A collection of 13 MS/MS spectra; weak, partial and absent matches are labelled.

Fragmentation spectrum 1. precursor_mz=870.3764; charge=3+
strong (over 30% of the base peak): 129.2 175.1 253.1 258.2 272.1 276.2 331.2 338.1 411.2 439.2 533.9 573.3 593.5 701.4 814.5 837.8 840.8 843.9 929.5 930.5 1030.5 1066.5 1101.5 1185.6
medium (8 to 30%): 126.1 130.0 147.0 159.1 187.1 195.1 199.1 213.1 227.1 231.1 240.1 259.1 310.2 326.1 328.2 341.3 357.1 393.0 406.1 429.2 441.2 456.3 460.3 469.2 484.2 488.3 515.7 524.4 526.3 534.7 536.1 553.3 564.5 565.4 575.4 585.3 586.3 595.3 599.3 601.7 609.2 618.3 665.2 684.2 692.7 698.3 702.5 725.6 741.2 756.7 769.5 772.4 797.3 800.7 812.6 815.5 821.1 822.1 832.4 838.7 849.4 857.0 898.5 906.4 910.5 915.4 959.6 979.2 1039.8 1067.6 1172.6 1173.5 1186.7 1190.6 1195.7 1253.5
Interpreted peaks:
159.1  b2
175.1  y1
331.2  y3
357.1  b4-H3PO4
460.3  y4
515.7  b10-H3PO4^2+
533.9  y9^2+
573.3  y5
665.2  b6-NH3
701.4  y6
702.5  y6 iso1
772.4  b15^2+
814.5  y7
815.5  y7 iso1
837.8  prec-H3PO4^3+
840.8  b16^2+
849.4  b17-H3PO4^2+
898.5  b17^2+ or b8
915.4  b9-H3PO4
929.5  y8
930.5  y8 iso1
1030.5  b10-H3PO4
1066.5  y9
1067.6  y9 iso1
1101.5  b11-H3PO4
1195.7  y10
Call: TGES[Phospho]ARSEDDAASGEHDIQIEGVR
Assignment confidence: weak
Lower-ranked matches: TGESARS[Phospho]EDDAASGEHDIQIEGVR [very weak]; T[Phospho]GESARSEDDAASGEHDIQIEGVR [very weak]
The fragments leave the site open.

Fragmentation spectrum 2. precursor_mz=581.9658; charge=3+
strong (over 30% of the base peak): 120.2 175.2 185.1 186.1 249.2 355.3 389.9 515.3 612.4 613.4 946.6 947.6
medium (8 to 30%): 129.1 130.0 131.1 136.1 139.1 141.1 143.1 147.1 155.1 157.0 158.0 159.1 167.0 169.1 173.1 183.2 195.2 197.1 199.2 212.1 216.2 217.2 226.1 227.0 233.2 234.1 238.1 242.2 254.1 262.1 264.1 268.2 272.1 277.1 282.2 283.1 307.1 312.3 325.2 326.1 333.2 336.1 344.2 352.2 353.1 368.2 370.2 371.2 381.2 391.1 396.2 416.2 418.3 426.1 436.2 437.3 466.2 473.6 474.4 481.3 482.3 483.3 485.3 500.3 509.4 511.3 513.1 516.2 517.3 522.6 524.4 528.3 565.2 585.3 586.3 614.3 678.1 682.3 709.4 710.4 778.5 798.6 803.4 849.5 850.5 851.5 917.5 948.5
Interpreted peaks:
141.1  b2-H2O
159.1  b2
175.2  y1
344.2  b4
355.3  y6^2+
416.2  y3
474.4  y8^2+
511.3  b6-NH3
515.3  y4
516.2  y4 iso1
528.3  b6
612.4  y5
613.4  y5 iso1
709.4  y6
710.4  y6 iso1
778.5  y7-H3PO4
849.5  y8-H3PO4
Call: ASQGLATAPAS[Phospho]PPVLQR
Assignment confidence: very strong
Calculated monoisotopic mass: 1742.8716 Da
Matched intensity: 21%
Order not shown by the fragments: A1-S2, Q3-G4, L5-A6, T7-P9, A10-S11, L15-Q16

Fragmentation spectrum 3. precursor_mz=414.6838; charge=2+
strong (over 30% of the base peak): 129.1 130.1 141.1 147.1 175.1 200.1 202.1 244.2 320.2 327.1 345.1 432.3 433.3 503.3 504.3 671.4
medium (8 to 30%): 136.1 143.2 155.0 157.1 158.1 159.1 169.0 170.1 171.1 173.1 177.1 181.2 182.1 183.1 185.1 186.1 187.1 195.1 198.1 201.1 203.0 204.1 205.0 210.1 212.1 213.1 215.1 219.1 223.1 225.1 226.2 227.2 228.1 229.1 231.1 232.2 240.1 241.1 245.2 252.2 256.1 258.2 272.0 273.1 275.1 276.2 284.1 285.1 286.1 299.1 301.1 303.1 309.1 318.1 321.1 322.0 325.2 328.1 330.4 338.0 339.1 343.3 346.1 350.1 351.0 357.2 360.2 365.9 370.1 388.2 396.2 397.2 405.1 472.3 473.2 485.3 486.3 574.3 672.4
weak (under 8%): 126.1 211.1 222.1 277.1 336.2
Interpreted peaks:
157.1  b2-H3PO4
175.1  y1
228.1  b3-H3PO4
232.2  y2
299.1  b4-H3PO4
345.1  y3
432.3  y4
433.3  y4 iso1
503.3  y5
504.3  y5 iso1
574.3  y6
Call: SS[Phospho]AASLGR
Assignment confidence: weak
Lower-ranked matches: S[Phospho]SAASLGR [weak]
The fragments leave the site open.

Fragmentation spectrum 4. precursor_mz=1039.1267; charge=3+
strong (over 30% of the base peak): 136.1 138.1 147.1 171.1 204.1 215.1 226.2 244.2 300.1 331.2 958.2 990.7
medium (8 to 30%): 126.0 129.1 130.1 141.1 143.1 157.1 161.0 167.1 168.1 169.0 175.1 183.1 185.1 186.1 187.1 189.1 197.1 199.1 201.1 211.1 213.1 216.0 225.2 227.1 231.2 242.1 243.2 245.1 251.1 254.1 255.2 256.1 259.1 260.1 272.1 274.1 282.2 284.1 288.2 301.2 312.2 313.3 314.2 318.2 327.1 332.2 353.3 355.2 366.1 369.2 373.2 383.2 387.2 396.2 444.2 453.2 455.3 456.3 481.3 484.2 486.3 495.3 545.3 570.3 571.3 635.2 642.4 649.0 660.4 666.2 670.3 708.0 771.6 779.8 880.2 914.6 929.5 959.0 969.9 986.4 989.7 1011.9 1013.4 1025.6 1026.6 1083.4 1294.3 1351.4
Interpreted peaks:
129.1  y1-H2O
130.1  y1-NH3
136.1  imm Y
147.1  y1
171.1  b2-H2O
189.1  b2
226.2  y2-H2O
244.2  y2
300.1  b3-H2O
318.2  b3
331.2  y3
444.2  y4
545.3  y5
642.4  y6-H2O
660.4  y6
929.5  y17^2+
1294.3  y24-H3PO4^2+
Call: STELGSDYYELSDSRGSAQES[Phospho]LDTISPK
Assignment confidence: weak
Lower-ranked matches: STELGSDYYELSDSRGS[Phospho]AQESLDTISPK [very weak]; STELGSDYYELSDS[Phospho]RGSAQESLDTISPK [very weak]; STELGSDYYELS[Phospho]DSRGSAQESLDTISPK [very weak]
The fragments leave the site open.

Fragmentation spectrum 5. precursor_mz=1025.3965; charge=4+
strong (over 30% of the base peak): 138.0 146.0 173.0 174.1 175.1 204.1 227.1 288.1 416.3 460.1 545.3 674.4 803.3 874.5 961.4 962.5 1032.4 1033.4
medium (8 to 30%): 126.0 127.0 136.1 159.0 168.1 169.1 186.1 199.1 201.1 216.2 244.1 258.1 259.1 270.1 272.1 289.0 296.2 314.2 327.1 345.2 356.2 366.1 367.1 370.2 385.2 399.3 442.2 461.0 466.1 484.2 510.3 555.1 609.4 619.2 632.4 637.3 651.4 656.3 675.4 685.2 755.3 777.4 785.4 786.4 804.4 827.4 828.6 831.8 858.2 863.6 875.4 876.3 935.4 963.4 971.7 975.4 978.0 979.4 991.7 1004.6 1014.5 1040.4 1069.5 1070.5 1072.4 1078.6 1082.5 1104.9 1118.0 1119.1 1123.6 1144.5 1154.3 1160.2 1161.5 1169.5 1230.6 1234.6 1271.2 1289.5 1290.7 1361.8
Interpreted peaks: nothing assigned
Call: unknown

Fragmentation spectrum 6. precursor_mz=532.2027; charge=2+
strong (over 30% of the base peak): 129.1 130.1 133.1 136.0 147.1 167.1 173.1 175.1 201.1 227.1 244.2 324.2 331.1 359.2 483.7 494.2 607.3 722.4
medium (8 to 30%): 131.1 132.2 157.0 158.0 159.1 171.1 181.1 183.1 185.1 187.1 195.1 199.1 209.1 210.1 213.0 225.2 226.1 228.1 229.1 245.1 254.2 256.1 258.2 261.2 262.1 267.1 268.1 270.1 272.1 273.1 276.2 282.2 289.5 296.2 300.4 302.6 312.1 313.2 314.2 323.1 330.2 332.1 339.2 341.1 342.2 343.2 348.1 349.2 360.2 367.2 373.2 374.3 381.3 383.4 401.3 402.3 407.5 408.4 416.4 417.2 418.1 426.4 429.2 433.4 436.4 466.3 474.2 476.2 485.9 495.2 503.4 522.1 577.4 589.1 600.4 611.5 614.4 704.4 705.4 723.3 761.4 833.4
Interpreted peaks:
129.1  y1-H2O
136.0  imm Y
147.1  y1
226.1  b2-H2O
227.1  b2-NH3
244.2  b2
262.1  y2
331.1  a3 or y3-H3PO4
341.1  b3-H2O
359.2  b3
360.2  b3 iso1
429.2  y3
483.7  prec-H3PO4^2+
494.2  y4-H3PO4
495.2  y4-H3PO4 iso1
607.3  y5-H3PO4
722.4  y6-H3PO4
723.3  y6-H3PO4 iso1
Call: DQDLYS[Phospho]DK
Assignment confidence: very strong
Calculated monoisotopic mass: 1062.3907 Da
Matched intensity: 32%
Order not shown by the fragments: D1-Q2, L4-Y5

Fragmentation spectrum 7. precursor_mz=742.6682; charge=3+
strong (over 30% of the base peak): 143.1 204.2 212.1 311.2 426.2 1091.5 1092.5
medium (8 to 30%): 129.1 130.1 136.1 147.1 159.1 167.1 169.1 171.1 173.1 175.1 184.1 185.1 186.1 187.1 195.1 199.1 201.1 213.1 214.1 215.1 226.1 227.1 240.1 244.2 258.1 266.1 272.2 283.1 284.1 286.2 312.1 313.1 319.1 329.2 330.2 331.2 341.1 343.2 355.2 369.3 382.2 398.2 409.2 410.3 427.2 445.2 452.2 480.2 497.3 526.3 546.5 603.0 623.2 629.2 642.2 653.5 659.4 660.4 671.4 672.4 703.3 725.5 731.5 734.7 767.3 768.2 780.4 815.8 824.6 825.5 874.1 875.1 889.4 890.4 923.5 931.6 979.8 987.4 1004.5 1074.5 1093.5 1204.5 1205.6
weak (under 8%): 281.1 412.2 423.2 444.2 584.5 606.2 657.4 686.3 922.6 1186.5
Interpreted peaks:
129.1  y1-H2O
143.1  a2
147.1  y1
171.1  b2
186.1  y2-H2O
204.2  y2
240.1  a3
319.1  y3
382.2  b4
444.2  y7^2+
659.4  y6-H3PO4 or y12-H3PO4^2+
780.4  y14^2+
815.8  y15^2+
889.4  y8-H3PO4
979.8  y18^2+ or y19-H3PO4^2+
987.4  y8
1004.5  y9-H3PO4
1091.5  y10-H3PO4
Call: AVPNVDAGSIISDTERS[Phospho]DDGK
Assignment confidence: strong
Lower-ranked matches: AVPNVDAGSIISDT[Phospho]ERSDDGK [very weak]
The fragments leave the site open.
Calculated monoisotopic mass: 2224.9849 Da
Matched intensity: 22%
Order not shown by the fragments: A1-V2, P3-N4, V5-D6, G8-D13, E15-D18

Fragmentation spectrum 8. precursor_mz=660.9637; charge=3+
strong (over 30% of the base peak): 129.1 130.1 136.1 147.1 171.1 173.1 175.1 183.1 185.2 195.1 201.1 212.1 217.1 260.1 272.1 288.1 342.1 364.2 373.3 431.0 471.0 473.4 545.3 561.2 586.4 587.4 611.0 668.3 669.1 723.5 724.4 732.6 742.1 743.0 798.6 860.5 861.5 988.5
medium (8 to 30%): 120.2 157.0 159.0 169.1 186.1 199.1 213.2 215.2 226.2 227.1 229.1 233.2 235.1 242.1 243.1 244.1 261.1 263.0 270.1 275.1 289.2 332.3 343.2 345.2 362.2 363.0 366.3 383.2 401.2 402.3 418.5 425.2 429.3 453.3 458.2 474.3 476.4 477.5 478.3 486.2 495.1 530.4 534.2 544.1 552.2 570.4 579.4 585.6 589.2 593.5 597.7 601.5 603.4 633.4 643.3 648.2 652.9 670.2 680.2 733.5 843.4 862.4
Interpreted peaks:
120.2  imm F
175.1  y1
288.1  b3-H3PO4
289.2  y2
401.2  b4-H3PO4
402.3  y3
473.4  y4
495.1  y8^2+ or y12^3+
561.2  b9^2+
586.4  y5
611.0  y10^2+
668.3  y11^2+
723.5  y6
724.4  y6 iso1
742.1  y12^2+
798.6  y13^2+
843.4  y7-NH3
860.5  y7
861.5  y7 iso1
988.5  y8
Call: SS[Phospho]MLFDTMQHHLALNR
Assignment confidence: moderate
Lower-ranked matches: S[Phospho]SMLFDTMQHHLALNR [very weak]
The fragments leave the site open.

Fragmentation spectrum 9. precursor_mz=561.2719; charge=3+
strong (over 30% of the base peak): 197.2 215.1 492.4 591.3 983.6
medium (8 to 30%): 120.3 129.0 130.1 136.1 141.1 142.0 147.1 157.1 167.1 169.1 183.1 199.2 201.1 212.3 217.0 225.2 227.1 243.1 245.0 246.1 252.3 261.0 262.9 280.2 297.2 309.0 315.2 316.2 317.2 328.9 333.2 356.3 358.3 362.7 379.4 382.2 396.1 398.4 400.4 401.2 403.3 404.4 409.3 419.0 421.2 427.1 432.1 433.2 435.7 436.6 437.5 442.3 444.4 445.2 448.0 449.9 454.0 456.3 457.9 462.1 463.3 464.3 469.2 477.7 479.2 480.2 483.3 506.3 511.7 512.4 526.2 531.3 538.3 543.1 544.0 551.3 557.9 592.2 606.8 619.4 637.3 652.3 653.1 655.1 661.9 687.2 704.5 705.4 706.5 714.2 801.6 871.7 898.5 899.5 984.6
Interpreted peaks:
147.1  y1
215.1  a2
243.1  b2
333.2  y3
401.2  y7^2+
462.1  y4
492.4  y9-H3PO4^2+
591.3  y5
592.2  y5 iso1
704.5  y6
983.6  y9-H3PO4
984.6  y9-H3PO4 iso1
Call: ELEDLLS[Phospho]PLEESVK with an M+1 precursor
Assignment confidence: very strong
Calculated monoisotopic mass: 1679.7907 Da
Matched intensity: 20%
Order not shown by the fragments: E1-L2, E3-S7, S12-V13

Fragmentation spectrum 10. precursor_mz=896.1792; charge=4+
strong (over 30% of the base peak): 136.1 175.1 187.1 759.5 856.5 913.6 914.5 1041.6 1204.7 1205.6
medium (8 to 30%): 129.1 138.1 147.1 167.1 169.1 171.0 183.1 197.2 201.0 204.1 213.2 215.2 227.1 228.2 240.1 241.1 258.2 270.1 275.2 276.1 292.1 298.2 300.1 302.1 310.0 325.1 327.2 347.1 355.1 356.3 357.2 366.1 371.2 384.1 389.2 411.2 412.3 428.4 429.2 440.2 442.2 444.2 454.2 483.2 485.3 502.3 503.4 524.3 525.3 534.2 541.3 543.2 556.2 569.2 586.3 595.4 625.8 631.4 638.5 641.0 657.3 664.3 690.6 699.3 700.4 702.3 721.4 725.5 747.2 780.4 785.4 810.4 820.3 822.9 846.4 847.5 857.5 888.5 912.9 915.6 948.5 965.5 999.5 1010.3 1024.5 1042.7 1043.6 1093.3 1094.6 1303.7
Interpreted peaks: nothing assigned
Call: unassigned

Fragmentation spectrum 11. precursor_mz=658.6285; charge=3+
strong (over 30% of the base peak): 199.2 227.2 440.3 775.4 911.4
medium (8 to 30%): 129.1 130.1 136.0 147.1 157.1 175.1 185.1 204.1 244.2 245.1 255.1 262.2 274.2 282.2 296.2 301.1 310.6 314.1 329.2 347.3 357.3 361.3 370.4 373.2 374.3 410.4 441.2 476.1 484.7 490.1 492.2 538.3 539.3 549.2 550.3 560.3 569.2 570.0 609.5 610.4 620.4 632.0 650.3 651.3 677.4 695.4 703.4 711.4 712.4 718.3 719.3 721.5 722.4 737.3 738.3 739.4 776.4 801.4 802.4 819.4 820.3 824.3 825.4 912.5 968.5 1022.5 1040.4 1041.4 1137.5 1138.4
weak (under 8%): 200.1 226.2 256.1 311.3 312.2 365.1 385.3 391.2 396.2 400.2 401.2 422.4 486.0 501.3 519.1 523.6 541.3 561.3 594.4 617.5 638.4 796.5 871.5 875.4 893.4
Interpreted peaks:
129.1  y1-H2O
147.1  y1
226.2  b2-H2O
227.2  b2-NH3
244.2  b2
262.2  y2
357.3  b3
370.4  b7-H3PO4^2+
373.2  y3-H2O
391.2  y3
440.3  b4-H3PO4
441.2  b4-H3PO4 iso1
492.2  y4
538.3  b4
539.3  b4 iso1
549.2  y5
550.3  y5 iso1
569.2  y11^2+
638.4  b6-H3PO4
650.3  y6
651.3  y6 iso1
737.3  y7
738.3  y7 iso1
739.4  b7-H3PO4
819.4  b7-H2O
824.3  y8
825.4  y8 iso1
893.4  y9-H2O
911.4  y9
912.5  y9 iso1
1040.4  y10
1041.4  y10 iso1
1137.5  y11
1138.4  y11 iso1
Call: SRLT[Phospho]PTTPESSSTGTEDK
Assignment confidence: strong
Calculated monoisotopic mass: 1972.8627 Da
Matched intensity: 47%
Order not shown by the fragments: S1-R2, P5-T7

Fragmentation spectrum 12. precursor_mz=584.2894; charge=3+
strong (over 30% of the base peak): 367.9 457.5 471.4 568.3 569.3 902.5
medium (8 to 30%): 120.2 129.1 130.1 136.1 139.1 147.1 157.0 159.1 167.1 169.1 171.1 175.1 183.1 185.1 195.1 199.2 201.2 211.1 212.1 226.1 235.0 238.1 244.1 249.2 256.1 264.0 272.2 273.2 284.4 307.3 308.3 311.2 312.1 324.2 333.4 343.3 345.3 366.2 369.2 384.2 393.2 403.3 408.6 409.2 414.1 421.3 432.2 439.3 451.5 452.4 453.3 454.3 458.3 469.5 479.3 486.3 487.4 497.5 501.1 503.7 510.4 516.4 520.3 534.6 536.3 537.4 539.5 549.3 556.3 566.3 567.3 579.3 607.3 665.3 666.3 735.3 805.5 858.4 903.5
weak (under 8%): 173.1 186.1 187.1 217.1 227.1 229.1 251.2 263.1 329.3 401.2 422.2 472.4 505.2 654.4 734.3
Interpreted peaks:
175.1  y1
272.2  y2
343.3  y3
471.4  y4
472.4  y4 iso1
536.3  y10^2+
568.3  y5
569.3  y5 iso1
665.3  y6
666.3  y6 iso1
734.3  y7-H3PO4
805.5  y8-H3PO4
902.5  y9-H3PO4
903.5  y9-H3PO4 iso1
Call: GSPPLLDAPAS[Phospho]PPQAPR
Assignment confidence: very strong
Calculated monoisotopic mass: 1749.8451 Da
Matched intensity: 23%
Order not shown by the fragments: G1-D7, A8-S11

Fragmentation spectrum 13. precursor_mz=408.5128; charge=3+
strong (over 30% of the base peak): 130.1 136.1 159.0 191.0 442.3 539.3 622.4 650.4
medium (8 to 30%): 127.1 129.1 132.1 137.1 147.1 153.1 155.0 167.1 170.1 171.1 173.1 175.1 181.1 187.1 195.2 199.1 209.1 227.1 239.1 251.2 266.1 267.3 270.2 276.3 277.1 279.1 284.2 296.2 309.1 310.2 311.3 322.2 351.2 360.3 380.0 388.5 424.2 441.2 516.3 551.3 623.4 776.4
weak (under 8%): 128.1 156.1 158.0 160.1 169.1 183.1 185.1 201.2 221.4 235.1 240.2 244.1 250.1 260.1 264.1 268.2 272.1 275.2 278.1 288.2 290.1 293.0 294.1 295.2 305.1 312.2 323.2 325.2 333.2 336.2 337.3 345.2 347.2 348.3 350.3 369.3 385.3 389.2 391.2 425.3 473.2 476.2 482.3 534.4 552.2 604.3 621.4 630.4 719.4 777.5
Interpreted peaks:
129.1  y1-H2O
130.1  y1-NH3
136.1  imm Y
147.1  y1
159.0  imm W
266.1  y2-H2O
284.2  y2
322.2  a2
350.3  b2
385.3  y3
482.3  y4
539.3  b9^2+
551.3  y5-H3PO4
719.4  y7-H3PO4
776.4  y8-H3PO4
Call: YWGPAS[Phospho]PTHK
Assignment confidence: very strong
Calculated monoisotopic mass: 1222.5172 Da
Matched intensity: 28%
Order not shown by the fragments: Y1-W2, G3-S6

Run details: This sample is of Mus musculus origin. Acquisition was done on Orbitrap Fusion Lumos. Expect fragment mass errors of up to 0.5 m/z.